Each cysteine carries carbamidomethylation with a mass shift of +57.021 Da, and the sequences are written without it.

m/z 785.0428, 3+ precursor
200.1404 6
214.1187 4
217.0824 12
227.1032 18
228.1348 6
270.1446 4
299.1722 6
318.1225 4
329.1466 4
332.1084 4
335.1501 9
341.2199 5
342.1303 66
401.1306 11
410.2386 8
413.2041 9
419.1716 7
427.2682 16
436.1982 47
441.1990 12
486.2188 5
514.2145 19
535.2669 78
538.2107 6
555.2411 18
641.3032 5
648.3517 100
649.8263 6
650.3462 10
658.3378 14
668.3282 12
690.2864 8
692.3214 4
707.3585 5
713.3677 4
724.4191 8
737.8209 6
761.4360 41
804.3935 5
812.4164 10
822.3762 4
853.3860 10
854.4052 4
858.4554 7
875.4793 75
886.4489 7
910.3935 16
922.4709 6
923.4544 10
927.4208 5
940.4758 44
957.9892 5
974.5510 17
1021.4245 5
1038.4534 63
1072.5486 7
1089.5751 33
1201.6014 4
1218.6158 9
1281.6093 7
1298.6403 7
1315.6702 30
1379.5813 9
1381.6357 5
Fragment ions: int(NL-CO) = 200.1404; int(VN) = 214.1187; b2 = 217.0824; int(PE) = 227.1032; int(NL) = 228.1348; int(GLQ) = 299.1722; y2-NH3 = 318.1225; int(DVN) = 329.1466; b3 = 332.1084; y2 = 335.1501; int(NLL) = 341.2199; int(PED) = 342.1303; b4-H3PO4 = 401.1306; y3-NH3 = 419.1716; int(KGLQ) = 427.2682; y3 = 436.1982; int(PEDV) = 441.1990; b5-H3PO4 = 514.2145; y4 = 535.2669; int(PEDVN) = 555.2411; b12-H3PO4^2 = 641.3032; y5 = 648.3517; y11-NH3^2 = 649.8263; y11^2 = 658.3378; int(PEDVNL) = 668.3282; b12^2 = 690.2864; y12-H2O^2 = 713.3677; y6 = 761.4360; b15-H3PO4^2 = 804.3935; b8-H3PO4 = 812.4164; b15^2 = 853.3860; y7-NH3 = 858.4554; y7 = 875.4793; b8 = 910.3935; b9-H3PO4 = 940.4758; y8 = 974.5510; b9-NH3 = 1021.4245; b9 = 1038.4534; y9-NH3 = 1072.5486; y9 = 1089.5751; y10-NH3 = 1201.6014; y10 = 1218.6158; b12-H3PO4 = 1281.6093; y11-NH3 = 1298.6403; y11 = 1315.6702; b12 = 1379.5813
Rank 1: SEDS[+79.9663]IKGLQPEDVNLLVTCR
Confidence: confident, 98%
PTMs: phosphorylation on S4 | Precursor mass error: +1.4 ppm | Explained intensity: 89% | Backbone bonds with an ion: 13 of 19 | Protein's organism: Homo sapiens | Observed mass: 2352.107 Da

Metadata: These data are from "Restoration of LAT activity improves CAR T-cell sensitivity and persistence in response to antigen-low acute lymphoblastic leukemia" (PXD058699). Sample species: Homo sapiens. The proteins had been digested by trypsin. MS2 spectra: HCD, acquired on Q Exactive HF-X.